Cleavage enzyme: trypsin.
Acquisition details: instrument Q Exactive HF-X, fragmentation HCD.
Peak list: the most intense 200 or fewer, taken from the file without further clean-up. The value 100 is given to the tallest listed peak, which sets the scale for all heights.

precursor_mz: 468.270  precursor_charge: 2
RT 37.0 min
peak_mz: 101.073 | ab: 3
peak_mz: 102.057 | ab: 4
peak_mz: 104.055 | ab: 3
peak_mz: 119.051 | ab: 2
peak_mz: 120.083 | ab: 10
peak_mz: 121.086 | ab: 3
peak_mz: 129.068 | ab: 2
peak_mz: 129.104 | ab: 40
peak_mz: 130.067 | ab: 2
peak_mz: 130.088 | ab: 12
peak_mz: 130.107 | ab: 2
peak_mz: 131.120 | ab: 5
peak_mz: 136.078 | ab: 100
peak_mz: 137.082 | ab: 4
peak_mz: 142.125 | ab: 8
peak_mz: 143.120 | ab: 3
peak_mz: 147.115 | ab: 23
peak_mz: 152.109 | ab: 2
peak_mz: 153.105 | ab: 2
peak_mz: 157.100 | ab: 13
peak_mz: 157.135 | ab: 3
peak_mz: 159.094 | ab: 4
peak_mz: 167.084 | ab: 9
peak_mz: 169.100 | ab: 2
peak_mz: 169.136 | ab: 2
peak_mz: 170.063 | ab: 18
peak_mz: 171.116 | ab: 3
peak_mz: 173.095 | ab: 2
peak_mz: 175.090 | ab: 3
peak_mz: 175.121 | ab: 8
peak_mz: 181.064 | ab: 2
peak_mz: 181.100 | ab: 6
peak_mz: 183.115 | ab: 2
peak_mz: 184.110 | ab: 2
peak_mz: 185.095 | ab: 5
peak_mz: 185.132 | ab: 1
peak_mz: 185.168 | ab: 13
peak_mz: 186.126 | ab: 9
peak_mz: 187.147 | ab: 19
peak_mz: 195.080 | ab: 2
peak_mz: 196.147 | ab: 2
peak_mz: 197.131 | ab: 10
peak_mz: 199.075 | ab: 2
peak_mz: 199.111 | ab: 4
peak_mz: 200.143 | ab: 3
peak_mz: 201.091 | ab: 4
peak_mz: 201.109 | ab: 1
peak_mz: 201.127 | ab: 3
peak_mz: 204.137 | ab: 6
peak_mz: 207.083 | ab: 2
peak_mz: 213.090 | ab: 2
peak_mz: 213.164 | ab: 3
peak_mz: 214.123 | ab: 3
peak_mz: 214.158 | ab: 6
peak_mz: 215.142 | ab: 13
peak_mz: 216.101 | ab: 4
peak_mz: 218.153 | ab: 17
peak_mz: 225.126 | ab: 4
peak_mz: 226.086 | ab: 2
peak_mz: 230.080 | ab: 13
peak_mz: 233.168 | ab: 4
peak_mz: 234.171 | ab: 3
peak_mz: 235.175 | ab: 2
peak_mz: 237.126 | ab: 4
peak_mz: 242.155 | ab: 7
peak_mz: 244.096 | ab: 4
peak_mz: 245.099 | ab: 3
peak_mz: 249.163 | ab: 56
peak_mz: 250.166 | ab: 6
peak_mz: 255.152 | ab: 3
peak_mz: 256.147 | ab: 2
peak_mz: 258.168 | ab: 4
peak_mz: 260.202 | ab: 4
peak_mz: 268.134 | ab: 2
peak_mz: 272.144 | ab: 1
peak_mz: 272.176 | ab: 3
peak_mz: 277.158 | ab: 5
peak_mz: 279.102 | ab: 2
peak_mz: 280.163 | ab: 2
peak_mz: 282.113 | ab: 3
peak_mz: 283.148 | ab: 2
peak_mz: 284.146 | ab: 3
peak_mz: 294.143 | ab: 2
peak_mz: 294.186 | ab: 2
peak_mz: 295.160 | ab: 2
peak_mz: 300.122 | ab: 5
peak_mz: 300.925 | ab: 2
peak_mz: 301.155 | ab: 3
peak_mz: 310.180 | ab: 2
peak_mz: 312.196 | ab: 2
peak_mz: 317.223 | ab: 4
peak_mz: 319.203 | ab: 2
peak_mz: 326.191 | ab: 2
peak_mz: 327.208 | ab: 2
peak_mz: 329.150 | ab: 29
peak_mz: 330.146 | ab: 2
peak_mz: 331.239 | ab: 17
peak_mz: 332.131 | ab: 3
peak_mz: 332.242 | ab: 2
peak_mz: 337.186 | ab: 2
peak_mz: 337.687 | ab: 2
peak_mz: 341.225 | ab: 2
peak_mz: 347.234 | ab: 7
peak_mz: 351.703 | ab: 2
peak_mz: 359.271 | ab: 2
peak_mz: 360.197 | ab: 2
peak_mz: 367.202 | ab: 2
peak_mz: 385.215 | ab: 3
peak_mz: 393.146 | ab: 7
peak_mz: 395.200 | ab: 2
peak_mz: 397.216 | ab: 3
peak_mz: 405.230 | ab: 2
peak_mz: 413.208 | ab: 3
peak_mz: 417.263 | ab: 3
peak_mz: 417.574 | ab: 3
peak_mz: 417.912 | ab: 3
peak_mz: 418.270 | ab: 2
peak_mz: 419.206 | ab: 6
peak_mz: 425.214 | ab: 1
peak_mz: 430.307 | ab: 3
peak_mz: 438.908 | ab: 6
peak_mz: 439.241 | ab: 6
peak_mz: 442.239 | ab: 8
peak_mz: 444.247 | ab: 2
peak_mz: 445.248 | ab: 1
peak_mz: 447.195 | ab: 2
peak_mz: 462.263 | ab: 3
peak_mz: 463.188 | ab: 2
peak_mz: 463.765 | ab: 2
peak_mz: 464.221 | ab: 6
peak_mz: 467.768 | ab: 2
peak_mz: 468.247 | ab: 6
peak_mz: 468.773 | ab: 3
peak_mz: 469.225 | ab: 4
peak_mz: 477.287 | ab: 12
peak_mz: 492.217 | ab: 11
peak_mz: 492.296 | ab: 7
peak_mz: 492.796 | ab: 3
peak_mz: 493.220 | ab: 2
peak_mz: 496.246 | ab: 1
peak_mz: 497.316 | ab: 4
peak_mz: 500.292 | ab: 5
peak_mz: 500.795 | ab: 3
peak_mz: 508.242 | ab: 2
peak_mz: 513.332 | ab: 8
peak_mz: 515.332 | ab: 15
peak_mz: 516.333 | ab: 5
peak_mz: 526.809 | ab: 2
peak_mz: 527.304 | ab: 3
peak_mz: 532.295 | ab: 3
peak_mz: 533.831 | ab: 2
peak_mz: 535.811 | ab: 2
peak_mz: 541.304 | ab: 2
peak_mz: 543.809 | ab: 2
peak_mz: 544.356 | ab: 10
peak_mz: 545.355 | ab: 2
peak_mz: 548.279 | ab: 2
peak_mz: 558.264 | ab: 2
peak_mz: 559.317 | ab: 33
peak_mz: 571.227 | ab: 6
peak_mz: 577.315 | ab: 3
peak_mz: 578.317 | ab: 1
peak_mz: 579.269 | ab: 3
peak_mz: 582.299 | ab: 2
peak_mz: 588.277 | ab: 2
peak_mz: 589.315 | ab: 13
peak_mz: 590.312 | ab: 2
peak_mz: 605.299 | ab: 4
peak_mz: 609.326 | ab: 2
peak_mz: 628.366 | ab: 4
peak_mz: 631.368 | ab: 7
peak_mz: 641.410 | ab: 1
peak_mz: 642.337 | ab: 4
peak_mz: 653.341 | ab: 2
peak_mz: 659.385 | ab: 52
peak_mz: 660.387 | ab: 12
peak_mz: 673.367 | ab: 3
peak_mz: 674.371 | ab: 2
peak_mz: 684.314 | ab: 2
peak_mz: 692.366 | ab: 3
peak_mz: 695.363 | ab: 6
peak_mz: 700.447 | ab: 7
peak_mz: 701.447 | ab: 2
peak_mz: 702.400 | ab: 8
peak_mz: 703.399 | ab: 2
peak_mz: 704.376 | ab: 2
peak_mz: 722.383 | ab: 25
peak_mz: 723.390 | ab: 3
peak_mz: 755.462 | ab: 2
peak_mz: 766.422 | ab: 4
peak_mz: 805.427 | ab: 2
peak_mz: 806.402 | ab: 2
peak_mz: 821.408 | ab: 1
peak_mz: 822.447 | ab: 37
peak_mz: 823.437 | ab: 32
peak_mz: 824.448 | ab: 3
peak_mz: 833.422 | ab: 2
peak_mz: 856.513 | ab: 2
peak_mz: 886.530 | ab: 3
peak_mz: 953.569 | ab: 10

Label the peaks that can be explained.
147.12 → y1
218.15 → y2
331.24 → y3
430.31 → y4
544.36 → y5
659.39 → y6
822.45 → y7
277.16 → b2
605.30 → b5
129.10 → y1-H2O
130.09 → y1-NH3
200.14 → y2-H2O
201.13 → y2-NH3
805.43 → y7-NH3
588.28 → b5-NH3
249.16 → a2
327.21 → int NVI
329.15 → int DNV
393.15 → int YDN
442.24 → int DNVI
492.22 → int YDNV
136.08 → immonium Y
130.11 → y1-H2O 13C
137.08 → immonium Y 13C
250.17 → a2 13C
332.24 → y3 13C
493.22 → int YDNV 13C
545.36 → y5 13C
660.39 → y6 13C

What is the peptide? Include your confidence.
* LYDNVIAK: 99%
Probably co-isolated: SPM(+15.99)SPWGKPTLGK, 3+, precursor 467.92. Ions: b2 185.10, y2 204.14, y3 317.22, b3 332.13, y4 418.27, y7 700.45, y8 886.53